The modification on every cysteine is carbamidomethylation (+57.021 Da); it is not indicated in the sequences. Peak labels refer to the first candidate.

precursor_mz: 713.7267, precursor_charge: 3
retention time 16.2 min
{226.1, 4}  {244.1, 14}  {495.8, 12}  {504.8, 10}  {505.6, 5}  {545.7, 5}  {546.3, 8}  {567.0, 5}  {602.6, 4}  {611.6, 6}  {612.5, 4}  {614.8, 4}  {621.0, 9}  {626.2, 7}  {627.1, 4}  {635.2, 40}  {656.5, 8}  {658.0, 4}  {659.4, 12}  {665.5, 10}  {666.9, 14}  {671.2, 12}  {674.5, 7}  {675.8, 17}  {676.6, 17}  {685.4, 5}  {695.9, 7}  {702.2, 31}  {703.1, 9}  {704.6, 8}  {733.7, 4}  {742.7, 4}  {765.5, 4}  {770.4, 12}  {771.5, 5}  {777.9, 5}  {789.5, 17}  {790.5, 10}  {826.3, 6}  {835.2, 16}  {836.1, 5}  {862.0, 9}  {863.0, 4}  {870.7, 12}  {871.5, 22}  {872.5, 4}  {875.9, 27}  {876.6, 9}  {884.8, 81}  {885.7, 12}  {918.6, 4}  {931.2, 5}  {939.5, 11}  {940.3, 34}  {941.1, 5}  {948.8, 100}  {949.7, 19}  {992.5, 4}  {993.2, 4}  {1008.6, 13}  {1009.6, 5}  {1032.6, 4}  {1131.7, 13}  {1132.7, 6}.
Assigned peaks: 948.8: b16^2 | 884.8: b15^2 | 635.2: b10^2 | 871.5: y8 | 675.8: y12^2 | 789.5: b6 | 835.2: b14^2 | 244.1: y2 | 666.9: y12-18^2 | 1008.6: y9 | 1131.7: b9 | 770.4: y7 | 939.5: b16-18^2 | 504.8: y9^2 | 790.5: b6+i | 546.3: b4 | 674.5: b5 | 1132.7: b9+i | 777.9: b13^2 | 1009.6: y9+i | 685.4: b11^2 | 872.5: y8+i | 1032.6: b8 | 918.6: b7
Best match: RIYIKDENVHTNANVKPK
Match probability: 99%
Mods: none | Precursor mass error: -0.6 ppm | Share of listed intensity explained: 55% | Bond coverage: 12 of 17 | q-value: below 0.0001 | From protein: Pyruvate carboxylase (pycA, A0A0H3JRU9) | Residues whose order the peaks leave open: R1-I4, N12-A13, P17-K18

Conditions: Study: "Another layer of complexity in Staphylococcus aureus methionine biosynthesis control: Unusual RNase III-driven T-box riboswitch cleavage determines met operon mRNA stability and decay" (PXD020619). The analysed material came from Staphylococcus aureus subsp. aureus str. Newman. Experimental condition: strain: Newman; material: cells; medium: chemically defined medium without methionine; treatment: methionine addition after methionine deprivation; dose: 10 mM methionine; time: 60 min after methionine addition; method: Orbitrap Elite, label-free. Protein cleavage by trypsin. Fragmentation was carried out by CID. Fragment tolerance: 0.5 m/z.